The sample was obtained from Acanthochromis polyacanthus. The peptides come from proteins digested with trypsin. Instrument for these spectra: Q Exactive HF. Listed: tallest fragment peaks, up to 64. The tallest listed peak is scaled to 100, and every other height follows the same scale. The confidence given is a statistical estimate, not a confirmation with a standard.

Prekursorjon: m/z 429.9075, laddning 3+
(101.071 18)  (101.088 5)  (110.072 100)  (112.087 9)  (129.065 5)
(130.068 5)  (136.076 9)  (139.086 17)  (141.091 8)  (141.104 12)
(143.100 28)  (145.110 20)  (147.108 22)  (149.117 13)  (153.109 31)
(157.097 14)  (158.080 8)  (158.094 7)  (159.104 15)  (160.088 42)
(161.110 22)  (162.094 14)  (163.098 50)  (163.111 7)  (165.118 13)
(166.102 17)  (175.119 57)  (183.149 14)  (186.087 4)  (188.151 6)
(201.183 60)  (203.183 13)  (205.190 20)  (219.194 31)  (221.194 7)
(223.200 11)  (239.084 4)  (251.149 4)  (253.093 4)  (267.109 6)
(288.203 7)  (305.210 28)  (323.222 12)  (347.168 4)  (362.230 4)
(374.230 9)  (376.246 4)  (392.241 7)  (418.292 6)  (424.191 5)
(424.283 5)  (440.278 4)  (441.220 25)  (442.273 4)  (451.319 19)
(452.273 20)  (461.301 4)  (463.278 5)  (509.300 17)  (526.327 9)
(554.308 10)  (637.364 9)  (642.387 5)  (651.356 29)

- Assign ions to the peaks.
  m/z 175.119: y1 +R
m/z 441.220: y3 +HE
m/z 554.308: y4 +I
m/z 651.356: y5 +P
m/z 452.273: b1 +[+304.2054]-F
m/z 509.300: b2 +G
m/z 637.364: b3 +Q
m/z 158.094: y1-NH3
m/z 424.191: y3-NH3
m/z 424.283: a1
m/z 101.071: Q immonium
m/z 110.072: H immonium
m/z 112.087: R-NH3 immonium
m/z 305.210: whole tag

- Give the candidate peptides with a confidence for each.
  [+304.2054]-FGQPIHER
Certainty: 99%

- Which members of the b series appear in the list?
  b1, b2 and b3.